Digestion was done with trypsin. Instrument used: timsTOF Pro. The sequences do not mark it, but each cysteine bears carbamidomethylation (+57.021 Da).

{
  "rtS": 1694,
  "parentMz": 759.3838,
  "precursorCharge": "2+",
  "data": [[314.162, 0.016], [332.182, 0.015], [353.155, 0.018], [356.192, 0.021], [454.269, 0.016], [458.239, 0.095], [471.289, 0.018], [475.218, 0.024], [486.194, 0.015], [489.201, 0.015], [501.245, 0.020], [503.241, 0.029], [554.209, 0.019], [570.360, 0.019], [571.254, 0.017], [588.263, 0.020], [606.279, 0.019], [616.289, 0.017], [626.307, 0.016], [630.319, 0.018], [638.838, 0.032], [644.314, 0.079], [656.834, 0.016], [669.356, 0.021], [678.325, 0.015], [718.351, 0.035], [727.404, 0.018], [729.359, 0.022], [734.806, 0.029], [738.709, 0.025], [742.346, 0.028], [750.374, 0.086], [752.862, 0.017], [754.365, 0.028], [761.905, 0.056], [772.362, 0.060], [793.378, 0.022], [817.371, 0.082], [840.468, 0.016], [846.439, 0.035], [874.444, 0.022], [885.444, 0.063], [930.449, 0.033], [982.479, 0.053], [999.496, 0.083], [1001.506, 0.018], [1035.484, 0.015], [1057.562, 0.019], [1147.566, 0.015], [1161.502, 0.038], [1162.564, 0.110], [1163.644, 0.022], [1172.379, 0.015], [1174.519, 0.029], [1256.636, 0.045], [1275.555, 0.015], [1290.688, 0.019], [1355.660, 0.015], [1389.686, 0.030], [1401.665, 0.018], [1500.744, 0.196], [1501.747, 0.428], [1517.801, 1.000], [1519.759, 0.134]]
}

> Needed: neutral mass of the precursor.
1516.753 Da, obtained as 2 × (m/z − 1.00728).

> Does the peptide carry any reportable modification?
The answer is no.

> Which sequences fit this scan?
1. QNIYNIQWSHSK [secure, 99%]

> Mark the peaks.
b3	356.192
y4	458.239
b4-H2O	501.245
y5-H2O	626.307
y5	644.314
b6-NH3	729.359
parent-H2O²⁺	750.374
y6-H2O	754.365
y6	772.362
b7	874.444
y7	885.444
y8-NH3	982.479
y8	999.496
b9	1147.566
y9	1162.564
y11	1389.686

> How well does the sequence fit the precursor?
Referenced to the computed m/z of 759.3784, the error is +7.1 ppm.

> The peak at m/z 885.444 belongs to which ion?
What appears at m/z 885.444 is y7, namely the last 7 residues (IQWSHSK), charge 1+.